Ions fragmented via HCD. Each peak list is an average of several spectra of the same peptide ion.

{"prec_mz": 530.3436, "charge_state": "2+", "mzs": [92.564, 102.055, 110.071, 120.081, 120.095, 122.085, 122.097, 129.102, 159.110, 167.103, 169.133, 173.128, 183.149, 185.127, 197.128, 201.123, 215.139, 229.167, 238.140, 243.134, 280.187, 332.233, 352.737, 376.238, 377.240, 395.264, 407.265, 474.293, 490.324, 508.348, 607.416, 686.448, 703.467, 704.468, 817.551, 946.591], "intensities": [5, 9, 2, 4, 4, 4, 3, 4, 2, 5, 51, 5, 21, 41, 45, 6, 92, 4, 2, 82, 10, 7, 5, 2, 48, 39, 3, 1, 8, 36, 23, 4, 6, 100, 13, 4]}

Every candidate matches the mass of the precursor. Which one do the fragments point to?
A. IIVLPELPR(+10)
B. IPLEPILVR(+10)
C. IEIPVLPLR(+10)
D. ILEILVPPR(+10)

C.

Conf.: 99%
Fragment ions: {"y(6)": 704.468, "a(2)": 215.139, "b(2)": 243.134, "internal PV-CO": 169.133, "internal PV": 197.128, "y(1)": 185.127, "y(3)": 395.264, "y(4)": 508.348, "y(5)": 607.416, "y(7)": 817.551, "imm. E": 102.055, "y(6)^2": 352.737, "y(8)": 946.591, "internal PVLP": 407.265}